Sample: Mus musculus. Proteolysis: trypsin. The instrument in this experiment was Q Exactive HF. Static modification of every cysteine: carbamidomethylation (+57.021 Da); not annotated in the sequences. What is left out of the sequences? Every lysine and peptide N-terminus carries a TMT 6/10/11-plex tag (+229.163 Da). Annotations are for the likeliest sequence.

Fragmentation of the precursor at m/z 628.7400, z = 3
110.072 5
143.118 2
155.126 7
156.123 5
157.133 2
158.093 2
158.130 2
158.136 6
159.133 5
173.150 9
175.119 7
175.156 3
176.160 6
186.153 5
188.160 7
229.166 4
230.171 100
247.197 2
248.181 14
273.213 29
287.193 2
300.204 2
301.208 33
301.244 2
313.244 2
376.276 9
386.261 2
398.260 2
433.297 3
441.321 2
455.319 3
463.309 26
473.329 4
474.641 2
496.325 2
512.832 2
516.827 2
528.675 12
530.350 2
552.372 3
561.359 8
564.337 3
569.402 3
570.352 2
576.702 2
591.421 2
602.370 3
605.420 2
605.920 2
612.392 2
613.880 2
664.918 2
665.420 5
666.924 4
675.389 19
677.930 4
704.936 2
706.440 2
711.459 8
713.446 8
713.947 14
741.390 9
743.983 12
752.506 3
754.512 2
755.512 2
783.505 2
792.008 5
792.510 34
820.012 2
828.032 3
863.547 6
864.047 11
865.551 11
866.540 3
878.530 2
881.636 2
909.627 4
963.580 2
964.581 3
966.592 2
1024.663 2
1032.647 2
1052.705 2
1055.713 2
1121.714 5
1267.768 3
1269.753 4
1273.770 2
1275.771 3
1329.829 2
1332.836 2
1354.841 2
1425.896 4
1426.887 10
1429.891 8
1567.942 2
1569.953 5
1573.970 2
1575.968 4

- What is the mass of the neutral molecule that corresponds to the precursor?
  Using (m/z − 1.00728) × 3, the mass is 1883.198 Da.

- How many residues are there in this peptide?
  It contains 9 residues.

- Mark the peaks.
  y1 (376.276), y2 (463.309), y4 (675.389), y5 (1032.647), y5^2 (516.827), y7^2 (743.983), y7^3 (496.325), y8^2 (792.510), y8^3 (528.675), b1 (301.208), b2 (398.260), b5^2 (605.420), b7^2 (711.459), y8-18^2 (783.505), a1 (273.213), internal PPK (552.372), internal PPKK (909.627), internal PKKPD (1024.663), internal PPKKPD (1121.714), tag ion (230.171), b5^2 iso1 (605.920)

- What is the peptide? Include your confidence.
  APPKKPDSK
ID confidence: very likely
Other candidates: none